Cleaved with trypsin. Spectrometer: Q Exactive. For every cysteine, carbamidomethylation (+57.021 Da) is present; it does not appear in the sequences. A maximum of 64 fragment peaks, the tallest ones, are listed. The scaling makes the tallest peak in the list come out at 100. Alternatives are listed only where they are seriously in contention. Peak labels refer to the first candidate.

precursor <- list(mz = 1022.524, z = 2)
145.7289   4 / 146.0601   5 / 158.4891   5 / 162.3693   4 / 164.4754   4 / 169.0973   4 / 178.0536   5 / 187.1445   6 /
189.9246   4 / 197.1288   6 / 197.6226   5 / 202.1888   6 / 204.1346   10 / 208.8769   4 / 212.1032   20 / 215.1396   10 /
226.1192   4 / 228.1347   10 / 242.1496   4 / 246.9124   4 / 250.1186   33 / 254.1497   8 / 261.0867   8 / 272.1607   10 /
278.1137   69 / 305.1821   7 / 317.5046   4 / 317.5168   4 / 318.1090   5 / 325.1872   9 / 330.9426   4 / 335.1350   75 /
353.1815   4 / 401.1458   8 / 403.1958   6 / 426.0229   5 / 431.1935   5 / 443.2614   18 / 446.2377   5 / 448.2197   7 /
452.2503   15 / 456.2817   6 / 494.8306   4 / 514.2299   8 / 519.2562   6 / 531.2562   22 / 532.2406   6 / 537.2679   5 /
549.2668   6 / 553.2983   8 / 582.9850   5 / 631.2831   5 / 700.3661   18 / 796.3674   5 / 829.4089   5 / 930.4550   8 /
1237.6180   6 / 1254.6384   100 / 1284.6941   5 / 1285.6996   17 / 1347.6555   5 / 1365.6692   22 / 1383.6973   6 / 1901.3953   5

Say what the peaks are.
204.1346 y2 +GK, 305.1821 y3 +T, 452.2503 y4 +F, 553.2983 y5 +T, 700.3661 y6 +F, 829.4089 y7 +E, 930.4550 y8 +T, 1254.6384 y11 +PNL, 278.1137 b2 +NY, 335.1350 b3 +G, 448.2197 b4 +L, 549.2668 b5 +T, 1237.6180 y11-NH3, 1365.6692 y12-NH3, 261.0867 b2-NH3, 318.1090 b3-NH3, 431.1935 b4-NH3, 531.2562 b5-H2O, 532.2406 b5-NH3, 250.1186 a2, 187.1445 int. LT-CO, 197.1288 int. LT-H2O, 212.1032 int. PN, 215.1396 int. LT, 226.1192 int. QP, 228.1347 int. NL, 242.1496 int. LQ, 254.1497 int. GLT-H2O, 272.1607 int. GLT, 325.1872 int. PNL, 456.2817 int. LTLQ

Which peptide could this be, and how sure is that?
- NYGLTLQPNLTEFTFTGK (99%)

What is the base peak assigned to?
That's y11 at m/z 1254.6384, in other words the last 11 residues (PNLTEFTFTGK), charge 1+.

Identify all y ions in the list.
y2, y3, y4, y5, y6, y7, y8 and y11.